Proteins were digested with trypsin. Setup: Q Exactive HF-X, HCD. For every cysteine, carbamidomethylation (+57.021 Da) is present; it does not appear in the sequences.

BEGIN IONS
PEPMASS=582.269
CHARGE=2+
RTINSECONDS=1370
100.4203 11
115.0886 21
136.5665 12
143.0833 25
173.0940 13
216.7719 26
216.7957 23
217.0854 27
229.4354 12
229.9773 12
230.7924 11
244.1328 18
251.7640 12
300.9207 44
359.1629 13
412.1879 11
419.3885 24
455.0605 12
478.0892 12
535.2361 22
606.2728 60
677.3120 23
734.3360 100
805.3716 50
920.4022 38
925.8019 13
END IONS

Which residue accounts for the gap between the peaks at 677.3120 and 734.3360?
The gap amounts to 57.0240; the matching residue is glycine (G) at residue mass 57.0215.

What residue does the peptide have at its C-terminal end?
That is arginine (R).

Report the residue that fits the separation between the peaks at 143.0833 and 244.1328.
The gap amounts to 101.0495; the matching residue is threonine (T) at residue mass 101.0477.

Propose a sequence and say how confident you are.
AATDAGAAACER
Conf.: very strong

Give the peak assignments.
115.0886 = a2, 143.0833 = b2, 173.0940 = AT internal, 217.0854 = TD internal, 244.1328 = b3, 359.1629 = b4, 412.1879 = b5-H2O, 535.2361 = y4, 606.2728 = y5, 677.3120 = y6, 734.3360 = y7, 805.3716 = y8, 920.4022 = y9

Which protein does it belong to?
BMC domain-containing protein (eutM, A0A1D2LKC2, Brochothrix thermosphacta), residues 55 to 66.

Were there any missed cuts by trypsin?
It has none.

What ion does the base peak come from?
You are looking at y7 at m/z 734.3360, which corresponds to the last 7 residues (GAAACER), charge 1+.

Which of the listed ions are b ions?
b2, b3 and b4.